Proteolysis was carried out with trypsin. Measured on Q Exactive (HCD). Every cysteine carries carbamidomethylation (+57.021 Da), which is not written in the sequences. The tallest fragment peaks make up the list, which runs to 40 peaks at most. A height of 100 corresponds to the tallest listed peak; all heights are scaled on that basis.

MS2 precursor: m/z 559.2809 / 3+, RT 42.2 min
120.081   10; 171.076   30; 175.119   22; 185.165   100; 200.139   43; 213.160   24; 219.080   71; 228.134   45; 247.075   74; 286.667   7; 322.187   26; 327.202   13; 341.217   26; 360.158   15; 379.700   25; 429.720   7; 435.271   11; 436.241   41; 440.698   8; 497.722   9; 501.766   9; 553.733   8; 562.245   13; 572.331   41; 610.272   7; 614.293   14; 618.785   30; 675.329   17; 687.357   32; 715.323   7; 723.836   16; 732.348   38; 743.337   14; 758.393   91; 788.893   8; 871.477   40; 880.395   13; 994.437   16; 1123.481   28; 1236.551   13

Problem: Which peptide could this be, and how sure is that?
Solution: VINLIENHEYEFR
Certainty: probable, 90%
Next best: none

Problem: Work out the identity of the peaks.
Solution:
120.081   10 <imm(F)>; 171.076   30 <?>; 175.119   22 <y1>; 185.165   100 <a2>; 200.139   43 <internal IN-CO>; 213.160   24 <b2>; 219.080   71 <?>; 228.134   45 <internal IN>; 247.075   74 <?>; 286.667   7 <?>; 322.187   26 <y2>; 327.202   13 <b3>; 341.217   26 <internal INL>; 360.158   15 <?>; 379.700   25 <?>; 429.720   7 <?>; 435.271   11 <?>; 436.241   41 <?>; 440.698   8 <y6(2+)>; 497.722   9 <y7(2+)>; 501.766   9 <?>; 553.733   8 <y8-NH3(2+)>; 562.245   13 <y8(2+)>; 572.331   41 <?>; 610.272   7 <y9-NH3(2+)>; 614.293   14 <y4>; 618.785   30 <y9(2+)>; 675.329   17 <y10(2+)>; 687.357   32 <?>; 715.323   7 <?>; 723.836   16 <y11-NH3(2+)>; 732.348   38 <y11(2+)>; 743.337   14 <y5>; 758.393   91 <?>; 788.893   8 <y12(2+)>; 871.477   40 <?>; 880.395   13 <y6>; 994.437   16 <y7>; 1123.481   28 <y8>; 1236.551   13 <?>

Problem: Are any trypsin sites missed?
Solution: No missed cleavages.

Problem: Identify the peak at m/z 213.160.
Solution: The signal at m/z 213.160 is annotated b2: the first 2 residues (VI), charge 1+.

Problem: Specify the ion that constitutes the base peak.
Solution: That's a2 at m/z 185.165, in other words the first 2 residues (VI), charge 1+, minus CO.

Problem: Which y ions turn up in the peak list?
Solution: y1, y2, y4, y5, y6, y7, y8, y9, y10, y11 and y12.